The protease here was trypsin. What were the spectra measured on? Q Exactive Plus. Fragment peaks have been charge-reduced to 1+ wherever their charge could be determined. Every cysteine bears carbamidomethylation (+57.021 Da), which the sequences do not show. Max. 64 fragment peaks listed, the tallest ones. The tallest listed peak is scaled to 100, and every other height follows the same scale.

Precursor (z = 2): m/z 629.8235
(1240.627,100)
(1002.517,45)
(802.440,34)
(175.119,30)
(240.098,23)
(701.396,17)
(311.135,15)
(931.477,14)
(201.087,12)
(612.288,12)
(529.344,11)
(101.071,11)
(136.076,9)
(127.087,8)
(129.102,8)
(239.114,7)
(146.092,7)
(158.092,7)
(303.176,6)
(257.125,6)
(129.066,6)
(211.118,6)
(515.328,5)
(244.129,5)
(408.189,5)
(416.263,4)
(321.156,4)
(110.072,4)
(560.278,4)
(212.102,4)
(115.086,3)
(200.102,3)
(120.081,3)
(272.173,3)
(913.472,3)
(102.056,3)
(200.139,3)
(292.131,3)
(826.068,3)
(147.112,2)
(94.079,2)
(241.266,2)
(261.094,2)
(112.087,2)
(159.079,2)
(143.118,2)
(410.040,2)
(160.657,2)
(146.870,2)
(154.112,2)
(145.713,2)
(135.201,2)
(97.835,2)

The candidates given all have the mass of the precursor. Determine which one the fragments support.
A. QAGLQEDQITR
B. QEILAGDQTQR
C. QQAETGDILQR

C, sequence QQAETGDILQR. b and y ions matched in the spectrum: 4 for A, 2 for B and 9 for C.

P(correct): 0.99
Peak assignments:
m/z 101.071: a1
m/z 102.056: imm E
m/z 112.087: imm R-NH3
m/z 158.092: y1-NH3
m/z 175.119: y1
m/z 200.102: internal QA
m/z 201.087: internal AE
m/z 239.114: b2-H2O
m/z 240.098: b2-NH3
m/z 257.125: b2
m/z 303.176: y2
m/z 311.135: b3-NH3
m/z 416.263: y3
m/z 529.344: y4
m/z 701.396: y6
m/z 802.440: y7
m/z 913.472: y8-H2O
m/z 931.477: y8
m/z 1002.517: y9